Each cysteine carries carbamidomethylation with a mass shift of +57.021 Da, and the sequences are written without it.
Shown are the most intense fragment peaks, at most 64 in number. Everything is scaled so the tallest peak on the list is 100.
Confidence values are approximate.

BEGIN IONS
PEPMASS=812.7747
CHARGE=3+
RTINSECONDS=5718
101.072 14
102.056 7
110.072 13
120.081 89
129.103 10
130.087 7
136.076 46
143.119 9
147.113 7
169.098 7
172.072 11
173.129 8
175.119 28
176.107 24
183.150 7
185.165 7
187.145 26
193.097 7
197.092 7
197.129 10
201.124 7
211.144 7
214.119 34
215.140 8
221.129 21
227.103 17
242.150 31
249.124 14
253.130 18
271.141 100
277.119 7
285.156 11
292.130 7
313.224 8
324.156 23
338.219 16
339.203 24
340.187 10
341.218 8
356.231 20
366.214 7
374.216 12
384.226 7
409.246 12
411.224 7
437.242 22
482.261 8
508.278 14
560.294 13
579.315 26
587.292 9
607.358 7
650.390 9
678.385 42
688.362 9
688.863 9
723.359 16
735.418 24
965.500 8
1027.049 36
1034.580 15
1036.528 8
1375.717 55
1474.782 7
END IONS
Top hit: VNGLPPEIAAVPELAK(gg)YWAQR [99%]
Modified residues: a diglycine remnant of ubiquitin on K16; Molecular formula: C112H174N30O31; Theoretical neutral mass: 2435.2961 Da; Share of listed intensity explained: 57%; Backbone bonds with an ion: 11 of 20; Protein match: Trimethylguanosine synthase (TGS1, Q96RS0); Location: 631-651; Protein's organism: Homo sapiens; Precursor neutral mass: 2435.302 Da
Peak assignments: 101.072 (imm. Q); 102.056 (imm. E); 136.076 (imm. Y); 175.119 (y1); 197.092 (b2-NH3); 214.119 (b2); 242.150 (internal AAV); 253.130 (b3-H2O); 271.141 (b3); 285.156 (internal NGL); 324.156 (internal PPE); 339.203 (internal AAVP); 340.187 (internal PEI); 356.231 (a4); 366.214 (b4-H2O); 374.216 (y3); 384.226 (b4); 411.224 (internal PEIA); 437.242 (internal LPPE); 482.261 (internal PEIAA); 508.278 (internal PPEIA); 560.294 (y4); 579.315 (internal PPEIAA); 688.362 (y10^2+); 688.863 (y10^2+ isotope); 723.359 (y5); 965.500 (y6); 1027.049 (y17^2+); 1036.528 (y7); 1375.717 (y10); 1474.782 (y11)

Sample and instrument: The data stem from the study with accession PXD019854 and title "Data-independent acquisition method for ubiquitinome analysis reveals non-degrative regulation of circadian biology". The sample originates from Homo sapiens. Conditions of this sample: strain: U2OS; material: cells; treatment: MG132 (proteasome inhibitor); dose: 10 µM; time: 4 h; medium: DMEM with 10% fetal bovine serum; extract: diGly (K-ε-GG) antibody enrichment; fraction: pool P2. For digestion, trypsin was used. MS2 spectra: HCD, acquired on Q Exactive.